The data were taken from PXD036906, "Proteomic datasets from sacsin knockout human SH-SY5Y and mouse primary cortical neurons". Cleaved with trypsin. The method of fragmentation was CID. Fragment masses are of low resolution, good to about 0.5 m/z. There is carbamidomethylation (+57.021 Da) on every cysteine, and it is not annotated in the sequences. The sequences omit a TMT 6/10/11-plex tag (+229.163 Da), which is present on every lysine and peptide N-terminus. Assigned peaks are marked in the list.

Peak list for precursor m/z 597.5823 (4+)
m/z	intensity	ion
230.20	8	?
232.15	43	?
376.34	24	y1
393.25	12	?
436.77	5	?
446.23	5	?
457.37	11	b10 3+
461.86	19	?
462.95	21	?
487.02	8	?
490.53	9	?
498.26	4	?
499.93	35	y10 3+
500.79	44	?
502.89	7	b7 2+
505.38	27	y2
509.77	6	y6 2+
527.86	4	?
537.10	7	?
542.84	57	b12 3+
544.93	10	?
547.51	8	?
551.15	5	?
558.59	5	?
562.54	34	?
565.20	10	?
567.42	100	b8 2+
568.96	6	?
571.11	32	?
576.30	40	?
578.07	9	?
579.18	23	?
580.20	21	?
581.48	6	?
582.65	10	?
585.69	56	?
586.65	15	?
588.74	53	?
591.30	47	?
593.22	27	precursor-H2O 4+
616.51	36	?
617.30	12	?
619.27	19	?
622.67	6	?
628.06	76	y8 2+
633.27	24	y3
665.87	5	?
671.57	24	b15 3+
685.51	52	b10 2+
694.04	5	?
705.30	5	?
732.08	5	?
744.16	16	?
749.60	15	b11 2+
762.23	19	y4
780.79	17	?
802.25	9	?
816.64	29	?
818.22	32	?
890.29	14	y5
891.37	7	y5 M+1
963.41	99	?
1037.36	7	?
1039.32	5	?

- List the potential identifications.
  RGLTAYLEVHQQEQEK (confidence 99%)

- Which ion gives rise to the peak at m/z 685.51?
  The signal at m/z 685.51 corresponds to b10 2+, namely the first 10 residues (RGLTAYLEVH), charge 2+.

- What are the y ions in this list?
  y1, y2, y3, y4, y5, y6, y8 and y10.

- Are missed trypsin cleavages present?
  Yes; the enzyme missed 1, after R1.

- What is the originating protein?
  Rho family-interacting cell polarization regulator 1 (Ripor1, Q68FE6), residues 83 to 98.